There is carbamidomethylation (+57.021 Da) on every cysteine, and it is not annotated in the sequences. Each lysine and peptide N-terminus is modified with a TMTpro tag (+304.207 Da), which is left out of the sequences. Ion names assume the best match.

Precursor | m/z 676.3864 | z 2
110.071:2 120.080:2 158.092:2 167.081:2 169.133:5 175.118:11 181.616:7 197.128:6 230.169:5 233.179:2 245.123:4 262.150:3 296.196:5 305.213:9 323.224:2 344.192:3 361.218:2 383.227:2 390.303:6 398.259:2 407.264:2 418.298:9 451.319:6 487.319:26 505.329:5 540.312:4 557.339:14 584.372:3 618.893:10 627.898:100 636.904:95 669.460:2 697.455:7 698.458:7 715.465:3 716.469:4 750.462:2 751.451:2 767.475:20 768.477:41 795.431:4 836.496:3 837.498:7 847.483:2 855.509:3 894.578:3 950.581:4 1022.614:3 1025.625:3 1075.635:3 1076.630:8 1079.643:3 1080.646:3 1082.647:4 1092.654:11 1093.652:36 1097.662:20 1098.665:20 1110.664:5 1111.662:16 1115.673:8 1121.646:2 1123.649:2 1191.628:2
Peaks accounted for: y1-NH3 (158.092), y1 (175.118), y2-NH3 (245.123), y2 (262.150), whole tag (305.213), y3-NH3 (344.192), y3 (361.218), a1 (390.303), b1 (418.298), b2-H3PO4 (487.319), y5-NH3 (540.312), y5 (557.339), b3-H3PO4 (584.372), b4-H3PO4 (697.455), y7 (767.475), b4 (795.431), y8-H3PO4 (836.496)
Call: LS(ph)PLPVVSR - very strong, 99%
Modified residues: phosphorylation on S2
Formula: C52[13C]7H104N13[15N]2O18P
Monoisotopic mass: 1350.7597 Da
Mass error: -1.1 ppm
Explained intensity: 21%
Cleavages seen: 6 of 8
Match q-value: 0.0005
Organism: Homo sapiens
Observed mass: 1350.758 Da
Order taken from the database: P3-L4, P5-V6

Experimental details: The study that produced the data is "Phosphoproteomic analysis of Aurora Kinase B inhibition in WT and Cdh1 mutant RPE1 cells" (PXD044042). Derived from Homo sapiens. Recorded for this sample: strain: RPE1; material: cells; tmt mix: wild type and Cdh1 mutant, barasertib and untreated. For digestion, trypsin was used. Fragmentation by HCD; spectra measured on Orbitrap Eclipse.